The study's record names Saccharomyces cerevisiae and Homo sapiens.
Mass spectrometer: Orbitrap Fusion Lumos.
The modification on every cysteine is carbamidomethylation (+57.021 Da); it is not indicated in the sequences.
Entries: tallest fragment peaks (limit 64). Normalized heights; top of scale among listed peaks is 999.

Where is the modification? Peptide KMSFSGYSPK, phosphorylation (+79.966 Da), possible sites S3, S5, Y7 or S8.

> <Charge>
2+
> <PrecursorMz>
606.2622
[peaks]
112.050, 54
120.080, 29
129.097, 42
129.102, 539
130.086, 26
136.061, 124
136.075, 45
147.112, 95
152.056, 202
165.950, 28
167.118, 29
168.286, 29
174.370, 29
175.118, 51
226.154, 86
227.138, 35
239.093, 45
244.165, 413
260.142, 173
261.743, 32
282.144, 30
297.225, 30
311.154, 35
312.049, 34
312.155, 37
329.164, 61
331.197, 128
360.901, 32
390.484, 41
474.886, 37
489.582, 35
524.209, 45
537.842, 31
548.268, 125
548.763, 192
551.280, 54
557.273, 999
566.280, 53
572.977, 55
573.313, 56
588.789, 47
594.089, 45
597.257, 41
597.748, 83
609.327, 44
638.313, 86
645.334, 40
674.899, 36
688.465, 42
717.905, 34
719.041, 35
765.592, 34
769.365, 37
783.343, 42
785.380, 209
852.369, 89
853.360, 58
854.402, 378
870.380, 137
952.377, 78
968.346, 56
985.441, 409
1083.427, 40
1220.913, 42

With the modification on S3 there is a fit to y6 at 638.313 and y7 at 785.380; with it on S5 there is not. A modification at S3 accounts for y5 at 551.280 and y7 at 785.380, whereas one at Y7 does not. When tested against y3 at 331.197, y5 at 551.280 and y7 at 785.380, the placement at S3 holds and the placement at S8 does not. The position is S3, as in KMS(+79.97)FSGYSPK.

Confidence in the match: confident, 99%
Fragment annotation:
| m/z | ion |
|---|---|
| 120.080 | F immonium |
| 129.102 | y1-H2O |
| 130.086 | y1-NH3 |
| 136.075 | Y immonium |
| 147.112 | y1 |
| 226.154 | y2-H2O |
| 227.138 | y2-NH3 |
| 244.165 | y2 |
| 260.142 | b2 |
| 329.164 | b3-H3PO4 |
| 331.197 | y3 |
| 551.280 | y5 |
| 557.273 | prec-H3PO4++ |
| 597.257 | prec-H2O++ |
| 597.748 | prec-NH3++ |
| 638.313 | y6 |
| 783.343 | b7-H3PO4 |
| 785.380 | y7 |
| 854.402 | y8-H3PO4 |
| 870.380 | b8-H3PO4 |
| 952.377 | y8 |
| 968.346 | b8 |
| 985.441 | y9-H3PO4 |
| 1083.427 | y9 |